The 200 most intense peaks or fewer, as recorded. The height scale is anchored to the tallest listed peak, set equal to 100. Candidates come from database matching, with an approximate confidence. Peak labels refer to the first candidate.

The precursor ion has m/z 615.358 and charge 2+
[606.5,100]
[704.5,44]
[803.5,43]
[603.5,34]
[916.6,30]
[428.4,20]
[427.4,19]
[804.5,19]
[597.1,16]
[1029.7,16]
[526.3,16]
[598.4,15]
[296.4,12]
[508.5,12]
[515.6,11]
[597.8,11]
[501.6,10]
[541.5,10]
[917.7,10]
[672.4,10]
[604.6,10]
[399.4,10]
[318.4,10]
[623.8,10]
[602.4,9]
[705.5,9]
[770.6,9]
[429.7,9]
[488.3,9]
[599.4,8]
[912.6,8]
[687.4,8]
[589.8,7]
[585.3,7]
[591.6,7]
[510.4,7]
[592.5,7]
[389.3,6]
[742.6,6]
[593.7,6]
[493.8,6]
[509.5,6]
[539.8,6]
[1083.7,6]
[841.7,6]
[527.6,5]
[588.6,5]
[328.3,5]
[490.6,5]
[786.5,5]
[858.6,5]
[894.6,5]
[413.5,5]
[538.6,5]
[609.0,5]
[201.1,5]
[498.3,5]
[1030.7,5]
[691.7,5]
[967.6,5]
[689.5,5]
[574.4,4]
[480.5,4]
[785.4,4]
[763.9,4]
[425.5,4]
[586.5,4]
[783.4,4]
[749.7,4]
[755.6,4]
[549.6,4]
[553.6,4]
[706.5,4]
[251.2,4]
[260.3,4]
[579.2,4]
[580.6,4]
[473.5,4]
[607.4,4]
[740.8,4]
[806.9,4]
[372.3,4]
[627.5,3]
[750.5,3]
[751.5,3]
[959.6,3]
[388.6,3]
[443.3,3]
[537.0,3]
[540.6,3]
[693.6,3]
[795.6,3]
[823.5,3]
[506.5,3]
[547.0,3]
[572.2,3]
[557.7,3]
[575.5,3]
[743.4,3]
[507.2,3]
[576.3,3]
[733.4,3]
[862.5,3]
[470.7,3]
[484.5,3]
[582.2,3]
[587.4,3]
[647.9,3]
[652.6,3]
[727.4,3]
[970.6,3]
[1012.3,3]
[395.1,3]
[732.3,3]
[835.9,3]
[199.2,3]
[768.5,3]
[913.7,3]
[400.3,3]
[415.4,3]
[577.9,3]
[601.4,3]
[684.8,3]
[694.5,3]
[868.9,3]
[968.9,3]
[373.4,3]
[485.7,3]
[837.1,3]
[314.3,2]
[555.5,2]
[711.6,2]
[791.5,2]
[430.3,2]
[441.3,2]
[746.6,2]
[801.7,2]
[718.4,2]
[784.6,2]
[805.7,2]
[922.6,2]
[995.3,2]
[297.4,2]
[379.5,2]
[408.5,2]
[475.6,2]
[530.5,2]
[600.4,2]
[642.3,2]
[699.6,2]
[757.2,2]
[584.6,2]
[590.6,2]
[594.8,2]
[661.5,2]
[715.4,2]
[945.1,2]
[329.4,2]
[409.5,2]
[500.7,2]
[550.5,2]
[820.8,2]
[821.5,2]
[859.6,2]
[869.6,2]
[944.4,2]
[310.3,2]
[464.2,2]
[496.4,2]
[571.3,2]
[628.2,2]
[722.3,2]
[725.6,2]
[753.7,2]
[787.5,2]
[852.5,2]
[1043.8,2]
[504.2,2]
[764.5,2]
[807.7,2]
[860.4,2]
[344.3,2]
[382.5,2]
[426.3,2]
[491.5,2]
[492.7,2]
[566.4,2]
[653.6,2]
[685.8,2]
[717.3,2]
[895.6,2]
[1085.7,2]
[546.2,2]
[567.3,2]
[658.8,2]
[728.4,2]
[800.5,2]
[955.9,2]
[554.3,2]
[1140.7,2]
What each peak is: 318.4 y3 +GNK, 389.3 y4 +A, 488.3 y5 +V, 603.5 y6 +D, 704.5 y7 +T, 803.5 y8 +V, 916.6 y9 +I, 1029.7 y10 +I, 515.6 y10^2, 427.4 b4, 526.3 b5 +V, 742.6 b7 +TD, 841.7 b8 +V, 912.6 b9 +A, 1083.7 b11 +GN, 296.4 b3-H2O, 508.5 b5-H2O, 823.5 b8-H2O, 894.6 b9-H2O, 399.4 a4, 606.5 prec-H2O^2, 604.6 y6 iso1, 705.5 y7 iso1, 743.4 b7 iso1, 804.5 y8 iso1, 895.6 b9-H2O iso1, 913.7 b9 iso1, 917.7 y9 iso1, 1030.7 y10 iso1
Top candidate: VTIIVTDVAGNK (confidence 99%)
Modified residues: none; Intensity explained: 42%; Bond coverage: 9 of 11

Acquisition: Species listed for the study: Bathymodiolus thermophilus and Bathymodiolus azoricus. Experimental condition: material: gill tissue. Peptides were produced with trypsin as the protease. Fragment m/z values are accurate only to about 0.5.